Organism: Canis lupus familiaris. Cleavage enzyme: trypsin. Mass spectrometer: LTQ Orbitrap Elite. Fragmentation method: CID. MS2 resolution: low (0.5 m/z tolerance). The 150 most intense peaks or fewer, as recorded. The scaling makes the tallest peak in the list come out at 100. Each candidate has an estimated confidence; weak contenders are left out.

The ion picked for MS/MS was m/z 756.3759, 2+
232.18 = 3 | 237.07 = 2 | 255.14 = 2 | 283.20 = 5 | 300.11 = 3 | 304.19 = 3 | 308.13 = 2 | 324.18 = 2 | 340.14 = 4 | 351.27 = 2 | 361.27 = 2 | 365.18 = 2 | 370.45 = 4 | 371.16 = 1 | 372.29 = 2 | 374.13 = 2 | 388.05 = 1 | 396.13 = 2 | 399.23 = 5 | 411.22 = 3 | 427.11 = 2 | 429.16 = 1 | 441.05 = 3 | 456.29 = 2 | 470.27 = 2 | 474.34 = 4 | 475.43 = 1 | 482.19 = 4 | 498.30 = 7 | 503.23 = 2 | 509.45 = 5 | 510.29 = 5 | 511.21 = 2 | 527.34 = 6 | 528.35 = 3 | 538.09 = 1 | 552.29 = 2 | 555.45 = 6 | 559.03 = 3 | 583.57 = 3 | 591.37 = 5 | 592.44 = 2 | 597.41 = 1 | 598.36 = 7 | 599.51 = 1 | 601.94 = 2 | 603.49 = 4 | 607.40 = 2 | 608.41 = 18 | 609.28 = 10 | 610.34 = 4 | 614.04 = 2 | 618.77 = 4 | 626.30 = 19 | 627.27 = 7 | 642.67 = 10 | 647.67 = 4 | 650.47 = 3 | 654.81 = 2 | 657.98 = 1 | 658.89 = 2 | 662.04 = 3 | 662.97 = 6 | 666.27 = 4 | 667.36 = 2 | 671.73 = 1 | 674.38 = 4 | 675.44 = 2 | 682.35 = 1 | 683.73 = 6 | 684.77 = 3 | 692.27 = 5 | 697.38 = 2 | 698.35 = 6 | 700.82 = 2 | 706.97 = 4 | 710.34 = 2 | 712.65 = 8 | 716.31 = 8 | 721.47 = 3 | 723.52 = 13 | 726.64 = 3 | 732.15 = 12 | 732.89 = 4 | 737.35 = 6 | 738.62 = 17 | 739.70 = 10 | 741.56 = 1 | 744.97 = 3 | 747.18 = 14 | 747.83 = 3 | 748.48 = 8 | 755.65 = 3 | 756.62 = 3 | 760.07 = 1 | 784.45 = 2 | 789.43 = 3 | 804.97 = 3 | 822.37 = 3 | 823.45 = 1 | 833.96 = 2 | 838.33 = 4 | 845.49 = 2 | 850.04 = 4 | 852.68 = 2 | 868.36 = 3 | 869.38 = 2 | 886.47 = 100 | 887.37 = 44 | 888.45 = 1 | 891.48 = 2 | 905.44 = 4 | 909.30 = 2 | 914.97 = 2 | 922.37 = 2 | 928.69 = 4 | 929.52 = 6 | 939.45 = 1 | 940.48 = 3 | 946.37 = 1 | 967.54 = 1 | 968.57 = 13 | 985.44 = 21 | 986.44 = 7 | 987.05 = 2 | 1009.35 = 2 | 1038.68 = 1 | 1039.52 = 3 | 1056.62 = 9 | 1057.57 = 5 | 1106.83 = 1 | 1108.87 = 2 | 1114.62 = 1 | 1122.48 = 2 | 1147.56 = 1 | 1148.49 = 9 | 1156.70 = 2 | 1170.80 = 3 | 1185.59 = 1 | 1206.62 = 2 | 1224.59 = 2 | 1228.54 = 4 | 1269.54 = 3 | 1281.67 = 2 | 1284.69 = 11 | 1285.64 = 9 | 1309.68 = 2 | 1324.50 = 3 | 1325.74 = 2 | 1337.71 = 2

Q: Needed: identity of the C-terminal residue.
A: R (arginine).

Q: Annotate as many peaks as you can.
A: y2 232.18, y4 474.34, y5 603.49, y6 674.38, y7 789.43, y8 886.47, y9 985.44, y10 1056.62, y14 1284.69, y14^2 642.67, b5 399.23, b7 527.34, b8 626.30, b9 723.52, b10 838.33, y9-NH3 968.57, y10-NH3 1039.52, b7-NH3 510.29, b8-H2O 608.41, precursor-H2O^2 747.18, y4 M+1 475.43, b8 M+1 627.27, y6 M+1 675.44, y8 M+1 887.37, y9 M+1 986.44, y10 M+1 1057.57, y14 M+1 1285.64

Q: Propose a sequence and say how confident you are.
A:
1. VQGGGGAVPDAELEGR	99%

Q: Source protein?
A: Laminin subunit gamma-2 (LAMC2, A0A8C0M822), residues 638 to 653; it is shared, with other genes numbering 1.

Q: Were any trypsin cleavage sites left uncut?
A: The peptide contains none.

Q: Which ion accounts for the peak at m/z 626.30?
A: The peak at m/z 626.30 is the ion b8, which here means the first 8 residues (VQGGGGAV), charge 1+.